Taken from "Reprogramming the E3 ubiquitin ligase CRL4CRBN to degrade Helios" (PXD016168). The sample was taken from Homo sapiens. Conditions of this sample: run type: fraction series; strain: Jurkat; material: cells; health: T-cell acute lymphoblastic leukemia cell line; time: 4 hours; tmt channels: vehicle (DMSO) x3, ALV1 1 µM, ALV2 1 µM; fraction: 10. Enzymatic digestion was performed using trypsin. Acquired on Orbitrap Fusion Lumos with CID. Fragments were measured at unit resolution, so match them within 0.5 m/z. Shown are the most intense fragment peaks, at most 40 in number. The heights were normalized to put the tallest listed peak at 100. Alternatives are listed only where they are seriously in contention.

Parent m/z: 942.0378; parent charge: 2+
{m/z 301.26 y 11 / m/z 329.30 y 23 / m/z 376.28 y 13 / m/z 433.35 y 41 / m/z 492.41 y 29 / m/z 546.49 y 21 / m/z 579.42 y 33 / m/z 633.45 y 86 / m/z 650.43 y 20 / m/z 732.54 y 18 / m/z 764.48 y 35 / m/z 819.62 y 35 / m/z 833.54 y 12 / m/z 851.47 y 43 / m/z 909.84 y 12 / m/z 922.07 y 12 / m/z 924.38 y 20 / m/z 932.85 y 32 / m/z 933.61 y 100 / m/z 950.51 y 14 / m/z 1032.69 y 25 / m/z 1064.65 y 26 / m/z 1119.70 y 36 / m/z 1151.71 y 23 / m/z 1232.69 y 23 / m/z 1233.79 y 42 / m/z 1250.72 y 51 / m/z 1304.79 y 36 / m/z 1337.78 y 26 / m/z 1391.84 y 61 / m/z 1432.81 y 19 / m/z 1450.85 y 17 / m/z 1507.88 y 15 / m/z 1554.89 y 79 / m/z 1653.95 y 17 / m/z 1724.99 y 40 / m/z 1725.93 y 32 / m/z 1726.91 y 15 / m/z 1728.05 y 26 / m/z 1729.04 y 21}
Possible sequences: {"(tmt)-VYSANSVNSVSLGK(tmt)": "99%"}
PTMs: a TMT 6/10/11-plex tag on the N-terminus and a TMT 6/10/11-plex tag on K14
Chemical formula: C77[13C]8H141N19[15N]2O26
Error: +2.4 ppm
Bonds covered: 13 of 13
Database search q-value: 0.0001
Protein: Cytosolic carboxypeptidase 1 (AGTPBP1, Q9UPW5)
Species: Homo sapiens
Explained peaks: 376.28 is y_1, 433.35 is y_2, 546.49 is y_3, 633.45 is y_4, 732.54 is y_5, 819.62 is y_6, 933.61 is y_7, 1032.69 is y_8, 1119.70 is y_9, 1233.79 is y_10, 1304.79 is y_11, 1391.84 is y_12, 1554.89 is y_13, 329.30 is b_1, 492.41 is b_2, 579.42 is b_3, 650.43 is b_4, 764.48 is b_5, 851.47 is b_6, 950.51 is b_7, 1064.65 is b_8, 1151.71 is b_9, 1250.72 is b_10, 1337.78 is b_11, 1450.85 is b_12, 1507.88 is b_13, 833.54 is b_6-H2O, 1232.69 is b_10-H2O, 1432.81 is b_12-H2O, 301.26 is a_1, 932.85 is parent-H2O(2+)